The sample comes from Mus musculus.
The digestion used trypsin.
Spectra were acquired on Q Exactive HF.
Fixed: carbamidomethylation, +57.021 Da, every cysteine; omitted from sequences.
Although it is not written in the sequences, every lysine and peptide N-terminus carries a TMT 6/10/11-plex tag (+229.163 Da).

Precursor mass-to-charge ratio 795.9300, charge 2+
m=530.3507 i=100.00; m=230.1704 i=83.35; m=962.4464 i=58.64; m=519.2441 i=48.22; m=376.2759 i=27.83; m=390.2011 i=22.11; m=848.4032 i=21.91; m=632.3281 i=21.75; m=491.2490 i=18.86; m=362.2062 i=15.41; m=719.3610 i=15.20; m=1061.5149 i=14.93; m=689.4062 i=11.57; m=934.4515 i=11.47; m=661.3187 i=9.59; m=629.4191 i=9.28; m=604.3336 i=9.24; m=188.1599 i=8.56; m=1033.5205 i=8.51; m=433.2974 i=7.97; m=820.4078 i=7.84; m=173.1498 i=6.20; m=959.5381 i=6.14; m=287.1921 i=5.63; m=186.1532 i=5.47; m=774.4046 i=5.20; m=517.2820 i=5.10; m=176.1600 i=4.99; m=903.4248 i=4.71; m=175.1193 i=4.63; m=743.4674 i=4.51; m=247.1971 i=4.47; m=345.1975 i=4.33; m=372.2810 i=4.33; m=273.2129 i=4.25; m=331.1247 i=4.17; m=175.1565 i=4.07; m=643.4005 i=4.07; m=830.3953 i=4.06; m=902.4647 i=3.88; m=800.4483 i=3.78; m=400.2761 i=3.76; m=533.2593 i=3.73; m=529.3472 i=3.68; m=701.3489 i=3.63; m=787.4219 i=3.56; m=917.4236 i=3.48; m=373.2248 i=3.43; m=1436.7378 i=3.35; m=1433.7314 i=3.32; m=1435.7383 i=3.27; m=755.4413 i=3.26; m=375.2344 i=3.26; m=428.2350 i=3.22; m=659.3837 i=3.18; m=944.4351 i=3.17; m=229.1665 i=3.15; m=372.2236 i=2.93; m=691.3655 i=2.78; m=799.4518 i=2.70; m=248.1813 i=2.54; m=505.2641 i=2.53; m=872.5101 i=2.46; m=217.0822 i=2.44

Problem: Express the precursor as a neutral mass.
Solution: 1589.845 Da, the result of (m/z minus 1.00728) times 2.

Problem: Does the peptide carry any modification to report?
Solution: No reportable modification.

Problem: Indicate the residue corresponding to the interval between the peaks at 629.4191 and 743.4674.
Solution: The spacing of 114.0483 matches asparagine (N), whose residue mass is 114.0429.

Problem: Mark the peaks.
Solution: 376.2759: y1 +K, 433.2974: y2 +G, 530.3507: y3 +P, 629.4191: y4 +V, 743.4674: y5 +N, 872.5101: y6 +E, 959.5381: y7 +S, 390.2011: b1 +C, 519.2441: b2 +E, 632.3281: b3 +I, 719.3610: b4 +S, 848.4032: b5 +E, 962.4464: b6 +N, 1061.5149: b7 +V, 701.3489: b4-H2O, 830.3953: b5-H2O, 944.4351: b6-H2O, 362.2062: a1, 491.2490: a2, 604.3336: a3, 691.3655: a4, 820.4078: a5, 934.4515: a6, 1033.5205: a7, 787.4219: parent-NH3++, 217.0822: internal-SE, 331.1247: internal-SEN, 230.1704: tag ion

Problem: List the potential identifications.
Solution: CEISENVPGK (90%)

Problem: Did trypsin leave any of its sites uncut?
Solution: None present.

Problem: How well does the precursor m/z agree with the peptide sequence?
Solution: Against the calculated m/z of 795.9317, the error is -2.2 ppm.